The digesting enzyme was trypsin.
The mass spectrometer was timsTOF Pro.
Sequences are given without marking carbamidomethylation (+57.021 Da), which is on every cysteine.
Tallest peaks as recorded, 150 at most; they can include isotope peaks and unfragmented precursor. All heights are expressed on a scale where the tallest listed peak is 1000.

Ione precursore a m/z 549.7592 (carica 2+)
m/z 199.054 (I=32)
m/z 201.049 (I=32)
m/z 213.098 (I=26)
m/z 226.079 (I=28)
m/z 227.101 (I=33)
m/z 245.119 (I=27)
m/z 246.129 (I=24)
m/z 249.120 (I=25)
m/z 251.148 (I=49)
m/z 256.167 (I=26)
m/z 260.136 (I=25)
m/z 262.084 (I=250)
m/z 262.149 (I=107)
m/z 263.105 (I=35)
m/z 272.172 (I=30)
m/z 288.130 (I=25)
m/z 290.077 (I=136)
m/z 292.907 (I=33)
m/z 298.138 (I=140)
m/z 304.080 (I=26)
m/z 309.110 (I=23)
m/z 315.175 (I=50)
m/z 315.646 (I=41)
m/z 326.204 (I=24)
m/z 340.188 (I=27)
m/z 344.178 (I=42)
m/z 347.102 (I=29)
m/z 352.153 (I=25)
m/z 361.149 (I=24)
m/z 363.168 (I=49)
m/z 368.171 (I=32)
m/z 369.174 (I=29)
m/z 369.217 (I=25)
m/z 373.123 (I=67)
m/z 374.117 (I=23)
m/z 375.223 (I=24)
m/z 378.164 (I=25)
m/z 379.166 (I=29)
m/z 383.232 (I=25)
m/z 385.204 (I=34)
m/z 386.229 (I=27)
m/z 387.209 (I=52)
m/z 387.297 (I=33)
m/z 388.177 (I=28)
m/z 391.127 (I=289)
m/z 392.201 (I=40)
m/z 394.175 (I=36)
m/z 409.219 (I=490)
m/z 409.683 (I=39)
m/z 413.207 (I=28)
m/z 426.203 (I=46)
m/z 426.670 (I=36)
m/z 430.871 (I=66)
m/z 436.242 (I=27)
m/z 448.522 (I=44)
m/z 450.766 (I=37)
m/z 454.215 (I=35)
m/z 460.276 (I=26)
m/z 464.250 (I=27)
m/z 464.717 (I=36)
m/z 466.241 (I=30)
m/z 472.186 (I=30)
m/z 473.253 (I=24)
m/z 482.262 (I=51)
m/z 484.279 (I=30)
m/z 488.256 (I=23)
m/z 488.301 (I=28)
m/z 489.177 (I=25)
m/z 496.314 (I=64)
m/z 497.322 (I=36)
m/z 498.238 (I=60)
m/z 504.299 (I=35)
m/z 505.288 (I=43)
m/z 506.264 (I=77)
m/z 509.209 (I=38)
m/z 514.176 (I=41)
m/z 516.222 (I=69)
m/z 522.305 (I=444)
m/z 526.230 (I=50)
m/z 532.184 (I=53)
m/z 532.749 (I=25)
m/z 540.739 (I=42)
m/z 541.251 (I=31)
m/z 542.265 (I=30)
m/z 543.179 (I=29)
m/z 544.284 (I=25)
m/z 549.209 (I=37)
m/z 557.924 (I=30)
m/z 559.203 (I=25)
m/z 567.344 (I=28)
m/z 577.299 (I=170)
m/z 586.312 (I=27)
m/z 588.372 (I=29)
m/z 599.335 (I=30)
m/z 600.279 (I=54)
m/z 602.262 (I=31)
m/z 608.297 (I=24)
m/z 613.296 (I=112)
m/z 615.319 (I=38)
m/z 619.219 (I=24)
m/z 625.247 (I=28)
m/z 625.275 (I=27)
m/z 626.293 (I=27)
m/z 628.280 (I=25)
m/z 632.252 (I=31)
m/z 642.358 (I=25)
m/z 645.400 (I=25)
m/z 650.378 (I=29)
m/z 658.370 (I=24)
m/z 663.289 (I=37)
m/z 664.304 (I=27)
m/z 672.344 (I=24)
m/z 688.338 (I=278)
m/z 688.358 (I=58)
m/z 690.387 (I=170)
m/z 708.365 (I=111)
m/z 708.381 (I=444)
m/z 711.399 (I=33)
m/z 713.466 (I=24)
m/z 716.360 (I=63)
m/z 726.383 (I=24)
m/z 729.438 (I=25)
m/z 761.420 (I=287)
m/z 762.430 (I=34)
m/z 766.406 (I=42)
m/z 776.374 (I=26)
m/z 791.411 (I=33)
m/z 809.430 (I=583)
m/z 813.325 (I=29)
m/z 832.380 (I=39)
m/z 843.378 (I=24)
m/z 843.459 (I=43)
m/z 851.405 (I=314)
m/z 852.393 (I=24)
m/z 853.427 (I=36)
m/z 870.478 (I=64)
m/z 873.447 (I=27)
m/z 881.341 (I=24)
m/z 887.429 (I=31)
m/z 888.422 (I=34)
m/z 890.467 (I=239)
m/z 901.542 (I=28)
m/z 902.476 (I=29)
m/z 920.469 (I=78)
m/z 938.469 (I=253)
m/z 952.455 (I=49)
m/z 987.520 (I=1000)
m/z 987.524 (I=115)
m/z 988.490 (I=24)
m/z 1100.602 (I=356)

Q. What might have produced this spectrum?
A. CETWIFSR (0.90)

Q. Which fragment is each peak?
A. {"245.119": "y2-NH3", "262.084": "a2", "262.149": "y2", "290.077": "b2", "391.127": "b3", "409.219": "y3", "504.299": "y4-H2O", "522.305": "y4", "540.739": "parent-H2O²⁺", "559.203": "b4-H2O", "708.381": "y5", "791.411": "y6-H2O", "809.430": "y6", "920.469": "y7-H2O", "938.469": "y7"}

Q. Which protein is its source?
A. Endonuclease/exonuclease/phosphatase family protein (CCNA_01656, A0A0H3C8H1), residues 167 to 174.

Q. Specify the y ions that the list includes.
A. y2, y3, y4, y5, y6 and y7.